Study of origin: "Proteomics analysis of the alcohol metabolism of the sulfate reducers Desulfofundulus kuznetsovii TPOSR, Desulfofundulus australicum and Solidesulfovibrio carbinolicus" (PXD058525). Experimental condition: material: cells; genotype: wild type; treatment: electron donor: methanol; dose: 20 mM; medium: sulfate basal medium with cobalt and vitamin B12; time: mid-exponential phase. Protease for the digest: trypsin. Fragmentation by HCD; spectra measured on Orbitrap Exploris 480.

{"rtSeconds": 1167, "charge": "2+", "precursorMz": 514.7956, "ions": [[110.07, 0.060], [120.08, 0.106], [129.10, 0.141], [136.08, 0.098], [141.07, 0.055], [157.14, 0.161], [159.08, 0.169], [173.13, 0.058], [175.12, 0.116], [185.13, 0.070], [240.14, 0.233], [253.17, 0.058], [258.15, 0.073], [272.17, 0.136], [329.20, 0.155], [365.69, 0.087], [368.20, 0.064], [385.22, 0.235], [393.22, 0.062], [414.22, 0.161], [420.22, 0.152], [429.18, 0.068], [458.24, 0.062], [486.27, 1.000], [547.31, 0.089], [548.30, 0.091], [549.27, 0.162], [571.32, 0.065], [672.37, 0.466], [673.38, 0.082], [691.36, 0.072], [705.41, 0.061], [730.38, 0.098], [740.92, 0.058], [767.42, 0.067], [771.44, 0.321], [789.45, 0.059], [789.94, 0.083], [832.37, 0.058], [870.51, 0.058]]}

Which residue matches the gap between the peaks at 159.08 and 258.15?
The observed gap, 99.07, agrees with the residue mass of valine (V), 99.07.

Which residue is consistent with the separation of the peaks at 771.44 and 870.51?
Measured gap 99.07 versus residue mass 99.07: a match to valine (V).

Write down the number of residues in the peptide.
It contains 10 residues.

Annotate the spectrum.
b2-H2O = 141.07; b2 = 159.08; y1 = 175.12; b3-H2O = 240.14; b3 = 258.15; y2 = 272.17; y3 = 329.20; y4 = 458.24; y5 = 571.32; y6 = 672.37; y7 = 771.44; y8 = 870.51

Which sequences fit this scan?
GTVVTIEGPR 99%

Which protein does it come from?
Purine nucleoside phosphorylase (mtnP, A0A4P6HMP7, Solidesulfovibrio carbinolicus), residues 156 to 165.